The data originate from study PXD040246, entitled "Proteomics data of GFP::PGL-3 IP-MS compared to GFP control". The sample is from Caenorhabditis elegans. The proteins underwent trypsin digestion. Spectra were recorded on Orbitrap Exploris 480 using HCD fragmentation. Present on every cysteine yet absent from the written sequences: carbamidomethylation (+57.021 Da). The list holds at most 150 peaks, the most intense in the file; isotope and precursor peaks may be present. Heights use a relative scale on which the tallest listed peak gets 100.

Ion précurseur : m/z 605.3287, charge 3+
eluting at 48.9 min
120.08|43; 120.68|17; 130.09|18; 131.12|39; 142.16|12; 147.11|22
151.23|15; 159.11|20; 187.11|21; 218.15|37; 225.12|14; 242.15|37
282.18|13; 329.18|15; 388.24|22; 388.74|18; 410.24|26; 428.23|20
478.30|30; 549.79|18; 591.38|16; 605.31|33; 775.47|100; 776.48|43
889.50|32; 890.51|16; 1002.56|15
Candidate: IQSVVDGPENPSIFLAK, probability 99%
PTMs: none
Molecular formula: C82H132N20O26
Calculated mass: 1812.9622 Da
Precursor error: +1.2 ppm
From protein: TRansport of membrane to Cell Surface (trcs-2, Q22047)
Residues: 365-381
Stretches of unproven order: I1-Q2, V4-E9, P11-S12, F14-L15
Ion assignments: 120.08 imm. F, 130.09 y1-NH3, 147.11 y1, 159.11 internal-SV-CO, 187.11 internal-SV, 218.15 y2, 225.12 b2-NH3, 242.15 b2, 329.18 b3, 388.24 y7 2+, 388.74 y7 2+ iso1, 410.24 b4-H2O, 478.30 y4, 549.79 y10-NH3 2+, 591.38 y5, 775.47 y7, 776.48 y7 iso1, 889.50 y8, 890.51 y8 iso1